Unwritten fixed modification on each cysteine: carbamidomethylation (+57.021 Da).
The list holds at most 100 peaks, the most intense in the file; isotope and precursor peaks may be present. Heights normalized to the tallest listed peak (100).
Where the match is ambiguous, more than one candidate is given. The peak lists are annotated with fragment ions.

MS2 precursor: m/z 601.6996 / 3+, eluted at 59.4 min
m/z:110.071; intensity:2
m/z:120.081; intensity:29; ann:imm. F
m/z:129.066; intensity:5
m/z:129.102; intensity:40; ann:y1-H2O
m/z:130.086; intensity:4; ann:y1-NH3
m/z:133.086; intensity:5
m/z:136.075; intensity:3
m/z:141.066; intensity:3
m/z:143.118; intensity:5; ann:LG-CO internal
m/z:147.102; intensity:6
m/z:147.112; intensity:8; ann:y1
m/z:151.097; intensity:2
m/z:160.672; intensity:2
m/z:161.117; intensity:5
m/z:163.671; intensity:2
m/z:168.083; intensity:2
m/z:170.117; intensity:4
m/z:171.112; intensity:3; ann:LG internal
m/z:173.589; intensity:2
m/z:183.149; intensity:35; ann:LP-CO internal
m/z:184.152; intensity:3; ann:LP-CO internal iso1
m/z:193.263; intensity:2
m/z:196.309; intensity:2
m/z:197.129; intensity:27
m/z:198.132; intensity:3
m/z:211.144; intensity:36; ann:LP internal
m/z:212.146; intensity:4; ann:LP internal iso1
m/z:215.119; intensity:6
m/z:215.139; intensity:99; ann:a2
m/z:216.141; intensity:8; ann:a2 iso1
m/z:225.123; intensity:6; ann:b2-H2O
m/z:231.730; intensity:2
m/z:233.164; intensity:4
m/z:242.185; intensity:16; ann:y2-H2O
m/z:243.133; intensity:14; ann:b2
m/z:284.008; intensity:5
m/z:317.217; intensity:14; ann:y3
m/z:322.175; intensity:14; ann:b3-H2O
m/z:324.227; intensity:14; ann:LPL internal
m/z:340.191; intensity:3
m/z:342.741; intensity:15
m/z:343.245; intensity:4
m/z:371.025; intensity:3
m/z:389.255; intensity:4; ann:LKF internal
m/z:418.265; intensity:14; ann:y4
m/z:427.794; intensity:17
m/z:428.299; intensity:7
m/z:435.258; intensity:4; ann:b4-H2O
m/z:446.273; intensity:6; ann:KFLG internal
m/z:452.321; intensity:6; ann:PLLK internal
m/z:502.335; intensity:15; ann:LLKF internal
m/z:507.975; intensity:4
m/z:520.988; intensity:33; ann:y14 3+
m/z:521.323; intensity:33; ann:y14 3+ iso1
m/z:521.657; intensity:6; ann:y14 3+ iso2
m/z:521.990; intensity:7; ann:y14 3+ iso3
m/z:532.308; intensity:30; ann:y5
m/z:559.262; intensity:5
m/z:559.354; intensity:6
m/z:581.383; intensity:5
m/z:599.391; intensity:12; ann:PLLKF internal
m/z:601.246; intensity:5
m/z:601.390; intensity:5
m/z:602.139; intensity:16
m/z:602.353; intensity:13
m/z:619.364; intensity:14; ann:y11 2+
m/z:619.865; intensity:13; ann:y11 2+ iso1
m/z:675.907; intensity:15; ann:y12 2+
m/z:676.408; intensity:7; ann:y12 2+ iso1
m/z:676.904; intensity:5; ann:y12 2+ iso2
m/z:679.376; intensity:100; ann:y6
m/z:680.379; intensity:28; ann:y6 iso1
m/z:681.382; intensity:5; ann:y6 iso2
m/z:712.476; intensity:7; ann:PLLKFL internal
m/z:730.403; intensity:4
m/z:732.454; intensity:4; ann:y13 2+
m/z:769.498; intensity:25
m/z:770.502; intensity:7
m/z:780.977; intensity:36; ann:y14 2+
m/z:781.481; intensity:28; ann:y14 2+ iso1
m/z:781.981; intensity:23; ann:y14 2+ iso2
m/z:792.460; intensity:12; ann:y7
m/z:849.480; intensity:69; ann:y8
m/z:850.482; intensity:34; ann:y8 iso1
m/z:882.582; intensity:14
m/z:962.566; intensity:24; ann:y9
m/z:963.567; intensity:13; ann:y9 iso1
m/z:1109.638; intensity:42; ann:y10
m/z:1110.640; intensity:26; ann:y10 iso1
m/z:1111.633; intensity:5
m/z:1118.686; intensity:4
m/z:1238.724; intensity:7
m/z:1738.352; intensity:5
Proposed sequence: ELPLLKFLGIFNTGLK
Estimated confidence: 0.99
Elemental formula: C88H143N19O21 | Theoretical neutral mass: 1802.0706 Da | Bonds covered: 13 of 15 | From protein: Thyrotropin receptor (TSHR, P16473) | Species: Homo sapiens | Measured neutral mass: 1802.077 Da

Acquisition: The specimen is from Homo sapiens. The digesting enzyme was trypsin. For these spectra the fragmentation method was HCD.